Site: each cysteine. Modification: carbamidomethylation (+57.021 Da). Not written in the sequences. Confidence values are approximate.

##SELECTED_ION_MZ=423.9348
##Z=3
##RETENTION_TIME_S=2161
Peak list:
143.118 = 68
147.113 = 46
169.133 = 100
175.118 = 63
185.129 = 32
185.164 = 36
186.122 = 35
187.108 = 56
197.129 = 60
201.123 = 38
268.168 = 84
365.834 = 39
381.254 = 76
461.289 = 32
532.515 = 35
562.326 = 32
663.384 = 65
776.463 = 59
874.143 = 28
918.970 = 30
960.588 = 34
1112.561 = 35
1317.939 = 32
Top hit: IPVALLTTTGRK, very strong
Theoretical neutral mass: 1268.7816 Da | Error: +0.7 ppm | Explained intensity: 38% | Bonds covered: 7 of 11
Fragment annotation:
147.113 → y1 +K
461.289 → y4 +TGR
562.326 → y5 +T
663.384 → y6 +T
776.463 → y7 +L
960.588 → y9 +AL
381.254 → b4
268.168 → PVA internal

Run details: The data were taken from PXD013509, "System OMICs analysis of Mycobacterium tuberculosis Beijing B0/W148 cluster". Sampled organism(s): Mycobacterium tuberculosis. Proteins were digested with trypsin. The mass spectrometer was Q Exactive.